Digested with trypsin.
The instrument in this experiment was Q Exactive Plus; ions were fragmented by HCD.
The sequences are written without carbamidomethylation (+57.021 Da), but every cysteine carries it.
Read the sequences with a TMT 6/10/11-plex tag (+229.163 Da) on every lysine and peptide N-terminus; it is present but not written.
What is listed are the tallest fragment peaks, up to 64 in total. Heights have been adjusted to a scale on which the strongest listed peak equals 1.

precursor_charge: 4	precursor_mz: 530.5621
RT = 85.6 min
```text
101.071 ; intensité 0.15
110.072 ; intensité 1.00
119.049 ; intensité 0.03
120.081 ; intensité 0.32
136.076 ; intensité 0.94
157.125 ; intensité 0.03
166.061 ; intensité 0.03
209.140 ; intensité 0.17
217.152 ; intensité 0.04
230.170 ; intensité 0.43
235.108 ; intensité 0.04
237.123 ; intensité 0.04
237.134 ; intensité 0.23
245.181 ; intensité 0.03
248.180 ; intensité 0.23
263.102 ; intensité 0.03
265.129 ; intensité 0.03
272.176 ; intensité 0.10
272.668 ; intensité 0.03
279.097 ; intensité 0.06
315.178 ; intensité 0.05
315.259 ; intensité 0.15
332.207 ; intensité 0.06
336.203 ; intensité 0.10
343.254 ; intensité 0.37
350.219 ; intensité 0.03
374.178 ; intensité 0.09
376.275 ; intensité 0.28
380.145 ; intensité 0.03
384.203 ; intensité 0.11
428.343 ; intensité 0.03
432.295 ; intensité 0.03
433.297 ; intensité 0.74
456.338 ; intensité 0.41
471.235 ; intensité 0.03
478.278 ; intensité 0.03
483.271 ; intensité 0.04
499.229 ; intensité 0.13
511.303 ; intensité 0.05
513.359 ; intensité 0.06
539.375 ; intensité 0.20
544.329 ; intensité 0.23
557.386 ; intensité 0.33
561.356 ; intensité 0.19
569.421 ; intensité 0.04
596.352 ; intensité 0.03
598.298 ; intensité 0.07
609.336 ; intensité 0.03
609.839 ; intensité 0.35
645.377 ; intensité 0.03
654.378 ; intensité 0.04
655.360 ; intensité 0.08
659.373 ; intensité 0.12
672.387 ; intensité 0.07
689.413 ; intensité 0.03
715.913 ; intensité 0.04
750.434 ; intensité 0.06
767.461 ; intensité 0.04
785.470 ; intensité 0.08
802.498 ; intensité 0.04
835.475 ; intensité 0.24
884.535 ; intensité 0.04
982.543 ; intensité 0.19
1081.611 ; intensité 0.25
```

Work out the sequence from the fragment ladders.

The precursor at m/z 530.5621 with charge 4+ has a neutral mass of 2118.219 Da.

y ions read from the C-terminal end; the starting point is water plus a proton (19.018):
y1 376.275: +357.257 = K(+229.16)
y2 433.297: +57.022 = G
y3 561.356: +128.059 = Q
y4 689.413: +128.057 = Q
y5 802.498: +113.085 = L/I
Whole peptide (MH+) minus the last y ion: 1316.73 = residues left unassigned

b ions: N-terminus first, starting mass one proton (1.007):
b1 343.254: +342.247 = L/I with the terminal +229.16
b2 456.338: +113.084 = L/I
b3 557.386: +101.048 = T
b5 835.475: +278.089 = a gap, perhaps D + Y, or F + M, or M + M(+15.99)
b6 982.543: +147.068 = F
b7 1081.611: +99.068 = V

The complement of y 802.498 lies 236.12 from b 1081.611: a gap, perhaps H + V

What the steps support is LLT(278.089 Da)FV(236.12 Da)LQQGK; they leave the rest open. Leu and Ile weigh the same, so both are written L.

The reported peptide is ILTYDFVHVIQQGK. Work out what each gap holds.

278.089 = YD (calculated 278.090)
236.12 = HV (calculated 236.127)
Peptide mass: 2118.224 Da (calculated).

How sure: 99%
Marked peaks: 376.275: y1; 433.297: y2; 217.152: y2^2; 561.356: y3; 689.413: y4; 802.498: y5; 343.254: b1; 456.338: b2; 557.386: b3; 835.475: b5; 982.543: b6; 1081.611: b7; 609.839: b8^2; 659.373: b9^2; 715.913: b10^2; 544.329: y3-NH3; 272.668: y3-NH3^2; 672.387: y4-NH3; 785.470: y5-NH3; 884.535: y6-NH3; 511.303: y7-NH3^2; 539.375: b3-H2O; 315.259: a1; 428.343: a2; 209.140: internal-VH-CO; 235.108: internal-DF-CO; 237.134: internal-VH; 263.102: internal-DF; 279.097: internal-YD; 336.203: internal-VHV; 350.219: internal-HVI; 380.145: internal-TYD; 384.203: internal-FVH; 478.278: internal-HVIQ; 483.271: internal-FVHV; 499.229: internal-DFVH; 101.071: immonium Q; 110.072: immonium H; 120.081: immonium F; 136.076: immonium Y; 230.170: tag ion